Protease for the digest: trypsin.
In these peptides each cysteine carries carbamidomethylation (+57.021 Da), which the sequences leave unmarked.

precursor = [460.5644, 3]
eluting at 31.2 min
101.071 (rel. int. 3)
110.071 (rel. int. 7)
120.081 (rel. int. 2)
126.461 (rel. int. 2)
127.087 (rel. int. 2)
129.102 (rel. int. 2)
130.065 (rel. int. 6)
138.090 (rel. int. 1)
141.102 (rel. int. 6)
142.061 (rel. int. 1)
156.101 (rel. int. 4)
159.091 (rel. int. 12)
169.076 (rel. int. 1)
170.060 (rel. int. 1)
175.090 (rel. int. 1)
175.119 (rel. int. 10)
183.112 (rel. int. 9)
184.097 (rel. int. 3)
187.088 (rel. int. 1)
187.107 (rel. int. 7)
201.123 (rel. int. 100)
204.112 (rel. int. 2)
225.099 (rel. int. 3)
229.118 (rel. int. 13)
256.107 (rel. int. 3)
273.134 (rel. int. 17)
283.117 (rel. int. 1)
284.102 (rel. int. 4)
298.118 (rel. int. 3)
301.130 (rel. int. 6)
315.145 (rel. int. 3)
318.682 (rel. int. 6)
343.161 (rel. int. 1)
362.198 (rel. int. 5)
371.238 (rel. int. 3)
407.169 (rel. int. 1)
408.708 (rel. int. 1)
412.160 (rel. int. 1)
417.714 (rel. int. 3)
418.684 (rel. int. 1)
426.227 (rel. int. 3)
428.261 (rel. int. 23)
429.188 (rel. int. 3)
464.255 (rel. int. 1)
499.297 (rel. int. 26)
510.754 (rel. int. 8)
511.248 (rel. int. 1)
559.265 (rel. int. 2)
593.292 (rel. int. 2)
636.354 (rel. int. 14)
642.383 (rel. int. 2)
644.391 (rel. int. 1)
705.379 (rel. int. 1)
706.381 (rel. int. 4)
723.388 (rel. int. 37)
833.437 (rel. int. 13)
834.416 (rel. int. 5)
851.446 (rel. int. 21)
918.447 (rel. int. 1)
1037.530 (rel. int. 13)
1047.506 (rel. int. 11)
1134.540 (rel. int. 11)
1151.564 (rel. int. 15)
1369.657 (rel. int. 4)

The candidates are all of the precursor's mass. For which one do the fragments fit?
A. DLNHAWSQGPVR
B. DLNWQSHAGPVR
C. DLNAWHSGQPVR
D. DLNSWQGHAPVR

Which one? B, DLNWQSHAGPVR.

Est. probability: 0.99
Peak labels: y1 175.12; y3 371.24; y4 428.26; y5 499.30; y6 636.35; y6++ 318.68; y7 723.39; y7++ 362.20; y8 851.45; y8++ 426.23; y9 1037.53; y10 1151.56; b2 229.12; b3 343.16; y7-H2O 705.38; y8-H2O 833.44; y8-NH3 834.42; y8-NH3++ 417.71; y9-NH3++ 510.75; y10-NH3 1134.54; a2 201.12; internal-SH 225.10; internal-NW-CO 273.13; internal-NW 301.13; internal-WQ 315.15; internal-NWQ 429.19; Q immonium 101.07; H immonium 110.07; W immonium 159.09